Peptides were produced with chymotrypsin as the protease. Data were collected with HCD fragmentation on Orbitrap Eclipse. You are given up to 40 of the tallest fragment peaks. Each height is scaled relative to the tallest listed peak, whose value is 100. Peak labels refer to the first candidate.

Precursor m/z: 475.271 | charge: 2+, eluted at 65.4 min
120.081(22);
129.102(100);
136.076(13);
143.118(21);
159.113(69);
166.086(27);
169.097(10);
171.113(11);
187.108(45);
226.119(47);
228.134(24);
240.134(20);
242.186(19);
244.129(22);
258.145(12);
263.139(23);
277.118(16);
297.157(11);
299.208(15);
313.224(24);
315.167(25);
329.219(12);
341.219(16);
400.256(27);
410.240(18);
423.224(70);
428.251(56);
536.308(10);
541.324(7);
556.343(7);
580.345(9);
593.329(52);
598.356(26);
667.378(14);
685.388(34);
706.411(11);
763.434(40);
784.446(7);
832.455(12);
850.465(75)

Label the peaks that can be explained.
166.086 [y1+], 423.224 [y3+], 536.308 [y4+], 593.329 [y5+], 706.411 [y6+], 763.434 [y7+], 850.465 [y8+], 187.108 [b2+], 244.129 [b3+], 277.118 [y2-H2O+], 832.455 [y8-H2O+], 169.097 [b2-H2O+], 226.119 [b3-H2O+], 159.113 [a2+], 143.118 [int. GL-CO], 171.113 [int. GL], 228.134 [int. GLG], 240.134 [int. KE-H2O], 242.186 [int. LK], 258.145 [int. KE], 299.208 [int. GLK], 315.167 [int. SGLG], 341.219 [int. GLGL], 428.251 [int. GLKE], 120.081 [F immonium]

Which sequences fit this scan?
VSGLGLKEF, 99%

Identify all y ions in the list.
y1, y3, y4, y5, y6, y7 and y8.

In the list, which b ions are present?
b2 and b3.

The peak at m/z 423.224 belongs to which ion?
Ion: y3+. m/z: 423.224. Corresponds to the last 3 residues (KEF), charge 1+.